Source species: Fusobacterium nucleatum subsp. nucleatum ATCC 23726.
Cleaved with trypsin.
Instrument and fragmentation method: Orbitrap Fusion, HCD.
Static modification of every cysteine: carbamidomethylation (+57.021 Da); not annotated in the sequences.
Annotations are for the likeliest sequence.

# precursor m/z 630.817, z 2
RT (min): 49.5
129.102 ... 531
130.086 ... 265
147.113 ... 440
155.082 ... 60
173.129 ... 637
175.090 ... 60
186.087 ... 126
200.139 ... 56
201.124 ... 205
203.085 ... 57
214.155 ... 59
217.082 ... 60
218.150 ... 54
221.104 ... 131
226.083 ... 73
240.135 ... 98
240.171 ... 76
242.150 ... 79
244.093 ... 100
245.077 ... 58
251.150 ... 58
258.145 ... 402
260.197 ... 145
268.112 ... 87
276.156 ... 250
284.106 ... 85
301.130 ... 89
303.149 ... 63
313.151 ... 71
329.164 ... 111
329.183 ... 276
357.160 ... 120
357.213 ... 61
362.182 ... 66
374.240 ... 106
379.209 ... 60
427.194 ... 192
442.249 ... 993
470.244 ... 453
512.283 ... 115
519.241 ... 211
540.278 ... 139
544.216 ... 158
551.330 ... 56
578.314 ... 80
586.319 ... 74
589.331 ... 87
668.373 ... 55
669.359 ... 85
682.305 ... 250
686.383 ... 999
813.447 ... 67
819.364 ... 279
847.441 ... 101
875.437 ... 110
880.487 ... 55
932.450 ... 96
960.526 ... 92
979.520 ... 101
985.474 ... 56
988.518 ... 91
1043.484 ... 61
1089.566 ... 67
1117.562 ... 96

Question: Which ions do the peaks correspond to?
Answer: 147.113 = y1 +K | 276.156 = y2 +E | 519.241 = y5 +GAD | 682.305 = y6 +Y | 819.364 = y7 +H | 932.450 = y8 +I | 201.124 = b2 +SI | 329.183 = b3 +Q | 985.474 = b9 | 129.102 = y1-H2O | 130.086 = y1-NH3 | 258.145 = y2-H2O | 1043.484 = y9-NH3 | 173.129 = a2 | 244.093 = GAD internal | 379.209 = QIH internal

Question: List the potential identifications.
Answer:
#1 SIQIHYGADEK (0.99)

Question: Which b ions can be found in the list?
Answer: b2, b3 and b9.

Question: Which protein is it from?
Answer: Glycosyltransferase, group 1 family protein (HMPREF0397_0702, D5RBW7), residues 255 to 265.

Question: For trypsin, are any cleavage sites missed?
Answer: No missed cleavages.

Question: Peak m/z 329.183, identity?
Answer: m/z 329.183 is due to b3, that is, the first 3 residues (SIQ), charge 1+.